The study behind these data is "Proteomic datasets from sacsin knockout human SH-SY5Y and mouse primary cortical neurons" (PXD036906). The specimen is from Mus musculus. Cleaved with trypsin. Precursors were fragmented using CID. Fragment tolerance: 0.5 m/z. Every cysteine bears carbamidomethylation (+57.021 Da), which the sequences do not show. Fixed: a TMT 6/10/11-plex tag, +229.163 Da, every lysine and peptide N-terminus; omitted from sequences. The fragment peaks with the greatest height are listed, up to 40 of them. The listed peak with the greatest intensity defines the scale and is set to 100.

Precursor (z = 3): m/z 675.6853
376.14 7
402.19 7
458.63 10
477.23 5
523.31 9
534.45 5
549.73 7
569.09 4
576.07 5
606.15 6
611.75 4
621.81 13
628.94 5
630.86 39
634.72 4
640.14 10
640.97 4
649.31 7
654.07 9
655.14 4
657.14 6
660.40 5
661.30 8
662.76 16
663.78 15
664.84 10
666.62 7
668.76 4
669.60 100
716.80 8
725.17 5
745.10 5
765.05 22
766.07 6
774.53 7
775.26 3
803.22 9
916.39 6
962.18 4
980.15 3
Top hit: LQNFAIENTPVCFSR, probability 90%
PTMs: only the fixed ones
Share of listed intensity explained: 54%
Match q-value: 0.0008
From protein: Adenomatous polyposis coli protein (Apc, B2RUG9)
Organism: Mus musculus
Precursor neutral mass: 2024.034 Da
Interpreted peaks:
458.63: b6^2+
523.31: b7^2+
569.09: y4
611.75: y10^2+
621.81: b9-18^2+
630.86: b9^2+
669.60: precursor-18^3+
765.05: y6
766.07: y6 iso1
803.22: b5
916.39: b6
980.15: y8